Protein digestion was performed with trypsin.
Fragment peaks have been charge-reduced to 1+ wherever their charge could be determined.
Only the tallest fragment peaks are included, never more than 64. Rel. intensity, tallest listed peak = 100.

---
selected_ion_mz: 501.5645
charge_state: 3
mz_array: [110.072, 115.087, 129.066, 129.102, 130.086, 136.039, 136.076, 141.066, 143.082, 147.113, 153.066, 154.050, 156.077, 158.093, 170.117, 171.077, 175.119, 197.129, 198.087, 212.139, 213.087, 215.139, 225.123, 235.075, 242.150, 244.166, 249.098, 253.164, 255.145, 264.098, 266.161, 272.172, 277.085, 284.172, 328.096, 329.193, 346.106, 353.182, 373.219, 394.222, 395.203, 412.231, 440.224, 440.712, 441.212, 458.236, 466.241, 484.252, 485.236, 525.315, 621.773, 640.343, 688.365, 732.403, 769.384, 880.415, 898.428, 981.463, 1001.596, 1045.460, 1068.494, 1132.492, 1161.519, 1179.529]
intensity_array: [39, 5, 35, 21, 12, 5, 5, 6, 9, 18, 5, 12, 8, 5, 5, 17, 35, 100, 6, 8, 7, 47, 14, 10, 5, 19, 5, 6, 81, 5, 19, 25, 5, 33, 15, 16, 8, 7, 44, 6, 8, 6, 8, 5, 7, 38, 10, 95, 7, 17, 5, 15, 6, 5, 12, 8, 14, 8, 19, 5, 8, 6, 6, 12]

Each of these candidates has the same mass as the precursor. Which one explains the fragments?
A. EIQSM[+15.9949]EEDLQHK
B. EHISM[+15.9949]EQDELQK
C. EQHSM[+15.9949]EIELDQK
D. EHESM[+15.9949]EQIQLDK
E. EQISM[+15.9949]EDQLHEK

(A)

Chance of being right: 0.99
Matched peaks: 147.113: y1, 284.172: y2, 412.231: y3, 525.315: y4, 640.343: y5, 769.384: y6, 898.428: y7, 1045.460: y8, 1132.492: y9, 129.102: y1-H2O, 130.086: y1-NH3, 266.161: y2-H2O, 394.222: y3-H2O, 395.203: y3-NH3, 880.415: y7-H2O, 440.712: y7-H2O 2+, 981.463: y8-CH4SO, 1068.494: y9-CH4SO, 621.773: y10-H2O 2+, 225.123: b2-H2O, 353.182: b3-H2O, 215.139: a2, 110.072: H immonium